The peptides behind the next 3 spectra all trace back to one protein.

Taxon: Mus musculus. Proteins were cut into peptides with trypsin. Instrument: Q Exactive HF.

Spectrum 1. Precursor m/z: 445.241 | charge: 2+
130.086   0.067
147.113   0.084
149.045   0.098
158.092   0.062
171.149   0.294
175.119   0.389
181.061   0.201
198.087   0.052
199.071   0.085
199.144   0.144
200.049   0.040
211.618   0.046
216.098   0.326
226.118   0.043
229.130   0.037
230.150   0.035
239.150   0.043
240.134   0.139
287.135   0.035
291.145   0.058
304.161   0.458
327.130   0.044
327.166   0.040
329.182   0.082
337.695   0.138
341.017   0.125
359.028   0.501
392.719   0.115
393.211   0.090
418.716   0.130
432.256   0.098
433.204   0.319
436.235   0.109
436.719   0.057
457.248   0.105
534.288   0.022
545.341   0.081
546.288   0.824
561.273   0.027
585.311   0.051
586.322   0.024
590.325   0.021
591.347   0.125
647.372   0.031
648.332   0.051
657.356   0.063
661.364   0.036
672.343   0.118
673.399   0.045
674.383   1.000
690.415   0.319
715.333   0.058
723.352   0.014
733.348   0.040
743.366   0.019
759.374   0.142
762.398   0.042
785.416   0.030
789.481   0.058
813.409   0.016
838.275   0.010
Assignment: SQKLEER (0.95)
Explained peaks: 158.092 (y1-NH3+); 175.119 (y1+); 198.087 (b2-H2O+); 199.071 (b2-NH3+); 216.098 (b2+); 287.135 (y2-NH3+); 304.161 (y2+); 327.166 (b3-NH3+); 329.182 (y5-NH3++); 337.695 (y5++); 392.719 (y6-H2O++); 393.211 (y6-NH3++); 433.204 (y3+); 436.235 (prec-H2O++); 546.288 (y4+); 586.322 (b5+); 657.356 (y5-NH3+); 674.383 (y5+); 785.416 (y6-NH3+)
Another precursor seems to contribute: MSSGAPQGR/2 at m/z 445.71, with 457.248 (y4+); 585.311 (y6+); 672.343 (y7+); 759.374 (y8+)

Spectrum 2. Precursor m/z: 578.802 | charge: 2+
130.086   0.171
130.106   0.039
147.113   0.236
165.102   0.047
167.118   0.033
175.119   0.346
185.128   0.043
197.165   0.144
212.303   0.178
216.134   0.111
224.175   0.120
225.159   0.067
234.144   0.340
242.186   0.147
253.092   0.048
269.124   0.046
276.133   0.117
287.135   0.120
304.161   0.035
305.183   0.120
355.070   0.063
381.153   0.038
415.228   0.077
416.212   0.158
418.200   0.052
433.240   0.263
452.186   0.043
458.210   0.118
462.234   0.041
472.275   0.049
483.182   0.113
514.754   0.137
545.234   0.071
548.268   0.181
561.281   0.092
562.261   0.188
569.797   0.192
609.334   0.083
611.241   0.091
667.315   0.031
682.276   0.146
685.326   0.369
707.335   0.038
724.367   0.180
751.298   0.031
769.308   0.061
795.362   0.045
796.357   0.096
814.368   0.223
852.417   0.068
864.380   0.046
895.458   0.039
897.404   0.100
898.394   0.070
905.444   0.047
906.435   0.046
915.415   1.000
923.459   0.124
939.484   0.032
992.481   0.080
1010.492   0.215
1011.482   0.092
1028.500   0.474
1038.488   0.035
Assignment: KLTEHDQASK (0.99)
Explained peaks: 130.086 (y1-NH3+); 147.113 (y1+); 216.134 (y2-H2O+); 224.175 (b2-H2O+); 225.159 (b2-NH3+); 234.144 (y2+); 242.186 (b2+); 253.092 (internal-HD); 269.124 (internal-QAS-H2O); 287.135 (internal-QAS); 305.183 (y3+); 381.153 (internal-HDQ); 415.228 (y4-H2O+); 416.212 (y4-NH3+); 418.200 (b7-NH3++); 433.240 (y4+); 452.186 (internal-HDQA); 458.210 (y8++); 462.234 (b8++); 472.275 (b4+); 483.182 (internal-TEHD); 514.754 (y9++); 548.268 (y5+); 569.797 (prec-H2O++); 609.334 (b5+); 667.315 (y6-H2O+); 685.326 (y6+); 707.335 (b6-NH3+); 724.367 (b6+); 796.357 (y7-H2O+); 814.368 (y7+); 852.417 (b7+); 895.458 (a8+); 897.404 (y8-H2O+); 898.394 (y8-NH3+); 905.444 (b8-H2O+); 906.435 (b8-NH3+); 915.415 (y8+); 923.459 (b8+); 992.481 (b9-H2O+); 1010.492 (b9+); 1011.482 (y9-NH3+); 1028.500 (y9+)

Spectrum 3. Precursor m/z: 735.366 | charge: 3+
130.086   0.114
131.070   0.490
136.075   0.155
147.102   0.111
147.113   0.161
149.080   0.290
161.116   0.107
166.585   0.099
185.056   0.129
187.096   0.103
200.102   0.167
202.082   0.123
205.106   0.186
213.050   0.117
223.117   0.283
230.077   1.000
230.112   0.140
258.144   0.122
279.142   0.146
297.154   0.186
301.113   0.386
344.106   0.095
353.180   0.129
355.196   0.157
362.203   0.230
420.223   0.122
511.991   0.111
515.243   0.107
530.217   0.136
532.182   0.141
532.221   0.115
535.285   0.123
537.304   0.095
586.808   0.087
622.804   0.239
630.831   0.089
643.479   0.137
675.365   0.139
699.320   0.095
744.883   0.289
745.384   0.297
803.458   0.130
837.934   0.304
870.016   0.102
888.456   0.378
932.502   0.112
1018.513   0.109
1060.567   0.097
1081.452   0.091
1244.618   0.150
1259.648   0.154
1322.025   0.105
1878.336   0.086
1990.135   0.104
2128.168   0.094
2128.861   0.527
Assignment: DNAQTSVTQAQQEKAELSQK (0.99)
Explained peaks: 130.086 (y1-NH3+); 147.113 (y1+); 202.082 (a2+); 213.050 (b2-NH3+); 230.077 (b2+); 258.144 (y2-NH3+); 301.113 (b3+); 362.203 (y3+); 530.217 (b5+); 675.365 (y6+); 744.883 (y13++); 745.384 (y13++ isotope); 803.458 (y7+); 837.934 (y15++); 888.456 (y16++); 932.502 (y8+); 1060.567 (y9+); 1259.648 (y11+)

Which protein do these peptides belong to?
Nuclear mitotic apparatus protein 1 (Numa1, E9Q7G0).